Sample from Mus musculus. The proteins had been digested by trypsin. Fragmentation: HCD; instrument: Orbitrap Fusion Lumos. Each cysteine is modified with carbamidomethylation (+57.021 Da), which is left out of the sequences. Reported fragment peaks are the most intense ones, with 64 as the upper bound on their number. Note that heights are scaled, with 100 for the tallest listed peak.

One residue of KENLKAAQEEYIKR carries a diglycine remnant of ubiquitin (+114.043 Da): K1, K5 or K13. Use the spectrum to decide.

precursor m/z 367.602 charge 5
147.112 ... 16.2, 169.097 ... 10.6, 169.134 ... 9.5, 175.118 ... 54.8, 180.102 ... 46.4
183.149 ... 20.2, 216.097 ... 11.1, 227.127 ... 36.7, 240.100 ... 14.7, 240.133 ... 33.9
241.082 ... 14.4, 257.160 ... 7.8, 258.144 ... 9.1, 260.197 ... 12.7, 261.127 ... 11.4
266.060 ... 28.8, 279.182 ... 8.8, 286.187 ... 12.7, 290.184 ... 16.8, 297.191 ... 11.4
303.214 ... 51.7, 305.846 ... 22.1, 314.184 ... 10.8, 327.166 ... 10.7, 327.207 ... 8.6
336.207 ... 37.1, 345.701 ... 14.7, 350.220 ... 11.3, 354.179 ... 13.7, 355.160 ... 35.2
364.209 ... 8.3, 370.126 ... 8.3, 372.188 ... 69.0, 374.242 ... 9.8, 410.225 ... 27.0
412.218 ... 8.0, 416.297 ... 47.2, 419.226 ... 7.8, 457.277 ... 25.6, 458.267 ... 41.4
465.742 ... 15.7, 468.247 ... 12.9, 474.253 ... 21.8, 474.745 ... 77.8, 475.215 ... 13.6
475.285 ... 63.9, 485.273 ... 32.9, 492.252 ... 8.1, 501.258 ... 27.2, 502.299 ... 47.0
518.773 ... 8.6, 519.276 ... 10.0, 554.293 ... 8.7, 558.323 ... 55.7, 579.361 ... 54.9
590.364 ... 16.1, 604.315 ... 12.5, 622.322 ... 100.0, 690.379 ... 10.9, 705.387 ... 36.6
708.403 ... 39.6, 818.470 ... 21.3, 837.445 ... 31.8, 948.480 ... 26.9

Site assignment: K5 (KENLK[GG]AAQEEYIKR). Agreement with b2 at 258.144 and b4 at 485.273 is found for K5 but not for K1. Localization to K5 is in line with y2 at 303.214, y3 at 416.297 and y4 at 579.361; localization to K13 is not.

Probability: 99%
Marked peaks: 175.118 y1, 240.133 b2-H2O, 258.144 b2, 286.187 y2-NH3, 290.184 y4++, 303.214 y2, 314.184 int. K[GG]A, 345.701 y5-H2O++, 354.179 b3-H2O, 355.160 b3-NH3, 364.209 b5++, 372.188 b3, 410.225 y6-H2O++, 416.297 y3, 419.226 y6++, 457.277 a4, 468.247 b4-NH3, 474.253 y7-H2O++, 474.745 y7-NH3++, 485.273 b4, 518.773 y8++, 519.276 y8++ M+1, 554.293 y9++, 579.361 y4, 708.403 y5, 837.445 y6, 948.480 y7-NH3